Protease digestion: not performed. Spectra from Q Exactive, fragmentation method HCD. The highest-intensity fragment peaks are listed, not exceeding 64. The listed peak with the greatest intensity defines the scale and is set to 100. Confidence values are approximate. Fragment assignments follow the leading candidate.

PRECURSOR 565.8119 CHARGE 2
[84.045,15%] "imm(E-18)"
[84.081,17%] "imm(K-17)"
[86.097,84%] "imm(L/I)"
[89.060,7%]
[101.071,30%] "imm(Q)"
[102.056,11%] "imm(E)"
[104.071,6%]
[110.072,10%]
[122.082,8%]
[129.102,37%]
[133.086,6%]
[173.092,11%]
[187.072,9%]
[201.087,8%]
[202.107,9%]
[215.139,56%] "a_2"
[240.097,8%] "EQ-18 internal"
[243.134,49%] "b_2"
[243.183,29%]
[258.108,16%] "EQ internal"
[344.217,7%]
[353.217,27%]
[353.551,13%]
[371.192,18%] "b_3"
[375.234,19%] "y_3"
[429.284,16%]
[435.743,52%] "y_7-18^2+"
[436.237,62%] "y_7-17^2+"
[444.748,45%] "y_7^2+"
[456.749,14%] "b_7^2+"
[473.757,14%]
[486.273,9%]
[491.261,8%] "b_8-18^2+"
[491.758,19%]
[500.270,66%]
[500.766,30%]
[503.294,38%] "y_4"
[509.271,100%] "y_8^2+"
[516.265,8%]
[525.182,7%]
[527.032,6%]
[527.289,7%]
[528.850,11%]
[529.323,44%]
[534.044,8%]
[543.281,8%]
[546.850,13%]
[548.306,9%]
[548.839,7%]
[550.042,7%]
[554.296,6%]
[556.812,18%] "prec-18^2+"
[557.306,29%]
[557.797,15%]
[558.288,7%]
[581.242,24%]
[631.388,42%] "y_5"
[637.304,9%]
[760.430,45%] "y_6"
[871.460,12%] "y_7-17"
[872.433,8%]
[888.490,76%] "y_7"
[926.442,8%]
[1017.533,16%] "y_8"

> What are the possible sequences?
IEQEKQRSL (prob. 90%); alternatively LEQEKQRLS (prob. 10%)
More than one sequence is compatible with the scan.

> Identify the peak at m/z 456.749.
The ion b_7^2+ gives the peak at m/z 456.749; it corresponds to the first 7 residues (IEQEKQR), charge 2+.